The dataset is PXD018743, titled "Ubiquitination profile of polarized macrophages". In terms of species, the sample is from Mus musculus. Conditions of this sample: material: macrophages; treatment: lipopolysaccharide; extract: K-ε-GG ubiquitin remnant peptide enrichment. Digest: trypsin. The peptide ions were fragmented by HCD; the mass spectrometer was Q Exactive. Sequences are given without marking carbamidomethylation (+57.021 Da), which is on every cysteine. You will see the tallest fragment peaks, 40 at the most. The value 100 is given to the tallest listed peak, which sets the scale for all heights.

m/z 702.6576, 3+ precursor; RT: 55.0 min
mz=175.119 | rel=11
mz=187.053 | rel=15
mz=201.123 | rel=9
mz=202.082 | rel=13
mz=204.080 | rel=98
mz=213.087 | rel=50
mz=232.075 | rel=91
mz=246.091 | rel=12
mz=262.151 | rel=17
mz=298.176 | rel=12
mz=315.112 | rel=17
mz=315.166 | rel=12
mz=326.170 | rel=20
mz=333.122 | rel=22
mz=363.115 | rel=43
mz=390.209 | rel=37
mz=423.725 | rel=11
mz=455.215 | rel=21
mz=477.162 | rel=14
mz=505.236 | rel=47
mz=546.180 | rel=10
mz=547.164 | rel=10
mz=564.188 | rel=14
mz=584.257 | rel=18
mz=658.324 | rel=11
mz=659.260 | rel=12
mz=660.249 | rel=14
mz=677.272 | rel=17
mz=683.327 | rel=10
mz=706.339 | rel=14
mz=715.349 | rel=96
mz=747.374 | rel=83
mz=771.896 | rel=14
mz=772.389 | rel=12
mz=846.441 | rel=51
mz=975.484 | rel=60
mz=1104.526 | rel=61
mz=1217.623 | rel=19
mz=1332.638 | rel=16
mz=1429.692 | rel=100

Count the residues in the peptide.
The peptide is 17 residues long.

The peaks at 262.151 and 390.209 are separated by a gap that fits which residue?
The separation is 128.058, consistent with glutamine (Q) at residue mass 128.059.

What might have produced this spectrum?
CAMNSLPDIEEVK[+114.0429]DQSR
Confidence: secure
Alternatives: none found

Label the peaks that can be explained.
175.12 = y1, 262.15 = y2, 390.21 = y3, 505.24 = y4, 747.37 = y5, 846.44 = y6, 423.73 = y6^2, 975.48 = y7, 1104.53 = y8, 1332.64 = y10, 1429.69 = y11, 715.35 = y11^2, 771.90 = y12^2, 232.08 = b2, 363.12 = b3, 477.16 = b4, 564.19 = b5, 677.27 = b6, 706.34 = y11-H2O^2, 546.18 = b5-H2O, 547.16 = b5-NH3, 659.26 = b6-H2O, 660.25 = b6-NH3, 204.08 = a2, 201.12 = SL internal, 202.08 = NS internal, 213.09 = PD internal, 246.09 = MN internal, 298.18 = SLP internal, 315.11 = MNS-H2O internal, 315.17 = NSL internal, 326.17 = LPD internal, 333.12 = MNS internal, 455.22 = PDIE internal, 584.26 = PDIEE internal, 683.33 = PDIEEV internal

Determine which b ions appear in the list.
b2, b3, b4, b5 and b6.

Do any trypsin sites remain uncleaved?
Zero missed sites.

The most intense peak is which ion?
The m/z 1429.692 peak is y11, meaning the last 11 residues (PDIEEVKDQSR), charge 1+.